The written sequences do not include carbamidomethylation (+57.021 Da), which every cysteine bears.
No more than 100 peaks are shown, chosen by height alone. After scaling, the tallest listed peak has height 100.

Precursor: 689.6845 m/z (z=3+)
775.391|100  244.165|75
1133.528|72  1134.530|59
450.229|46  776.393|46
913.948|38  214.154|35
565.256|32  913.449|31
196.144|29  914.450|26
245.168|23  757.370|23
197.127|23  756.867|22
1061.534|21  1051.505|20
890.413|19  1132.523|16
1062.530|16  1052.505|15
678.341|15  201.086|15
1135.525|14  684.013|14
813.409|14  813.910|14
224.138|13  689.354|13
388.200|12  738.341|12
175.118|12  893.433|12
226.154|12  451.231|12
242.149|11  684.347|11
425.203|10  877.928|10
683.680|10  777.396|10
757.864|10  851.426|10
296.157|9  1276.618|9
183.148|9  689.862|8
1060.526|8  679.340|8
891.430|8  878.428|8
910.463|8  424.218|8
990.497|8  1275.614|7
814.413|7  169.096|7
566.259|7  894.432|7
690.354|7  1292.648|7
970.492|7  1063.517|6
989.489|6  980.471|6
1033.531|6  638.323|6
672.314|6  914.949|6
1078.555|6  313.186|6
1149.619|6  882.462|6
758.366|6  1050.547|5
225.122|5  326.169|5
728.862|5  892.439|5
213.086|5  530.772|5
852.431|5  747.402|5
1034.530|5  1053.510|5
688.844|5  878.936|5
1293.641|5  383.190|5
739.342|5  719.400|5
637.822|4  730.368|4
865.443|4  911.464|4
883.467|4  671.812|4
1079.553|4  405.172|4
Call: unassigned
Measured neutral mass: 2066.032 Da

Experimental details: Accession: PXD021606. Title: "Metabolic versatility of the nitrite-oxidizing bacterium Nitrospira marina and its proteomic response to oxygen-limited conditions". The sample is from Nitrospira marina Nb-295. Proteolytic enzyme: trypsin. Mass spectrometer: Q Exactive.